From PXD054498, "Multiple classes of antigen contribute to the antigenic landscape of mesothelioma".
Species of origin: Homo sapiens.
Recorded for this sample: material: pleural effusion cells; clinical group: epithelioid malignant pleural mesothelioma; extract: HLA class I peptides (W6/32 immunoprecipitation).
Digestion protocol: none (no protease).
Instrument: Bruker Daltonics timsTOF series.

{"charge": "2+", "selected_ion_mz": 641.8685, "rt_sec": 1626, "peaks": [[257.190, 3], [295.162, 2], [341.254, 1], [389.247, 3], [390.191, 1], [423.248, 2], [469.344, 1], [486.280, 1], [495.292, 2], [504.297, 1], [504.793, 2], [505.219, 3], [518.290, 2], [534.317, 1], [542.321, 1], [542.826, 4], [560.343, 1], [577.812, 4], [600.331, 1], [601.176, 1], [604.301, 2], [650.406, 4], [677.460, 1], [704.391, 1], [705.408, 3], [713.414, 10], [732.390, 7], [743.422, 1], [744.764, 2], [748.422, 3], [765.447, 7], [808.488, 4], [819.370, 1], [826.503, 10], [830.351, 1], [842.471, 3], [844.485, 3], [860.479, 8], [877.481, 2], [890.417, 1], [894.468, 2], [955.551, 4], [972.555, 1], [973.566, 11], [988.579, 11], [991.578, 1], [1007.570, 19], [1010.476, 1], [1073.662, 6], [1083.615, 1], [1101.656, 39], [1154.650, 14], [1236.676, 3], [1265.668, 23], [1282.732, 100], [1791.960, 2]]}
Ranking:
#1 KFLEDVKKLY (confidence 99%)
PTMs: none
Monoisotopic mass: 1281.7333 Da
Precursor error: -8.4 ppm
Matched intensity: 74%
Backbone bonds with an ion: 9 of 9
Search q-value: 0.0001
Protein's organism: Homo sapiens
Neutral mass: 1281.722 Da
Labelled peaks:
257.190	internal KK
295.162	y2
389.247	b3
423.248	y3
469.344	internal VKKL
486.280	b8-NH3²⁺
495.292	y8-H2O²⁺
504.297	y8²⁺
505.219	internal FLED
518.290	b4
534.317	y4-NH3
542.321	b9-H2O²⁺
542.826	b9-NH3²⁺
577.812	y9²⁺
650.406	y5
704.391	a6
732.390	b6
748.422	y6-NH3
765.447	y6
842.471	b7-H2O
860.479	b7
877.481	y7-NH3
894.468	y7
988.579	b8
1007.570	y8
1073.662	a9
1083.615	b9-H2O
1101.656	b9
1154.650	y9
1282.732	prec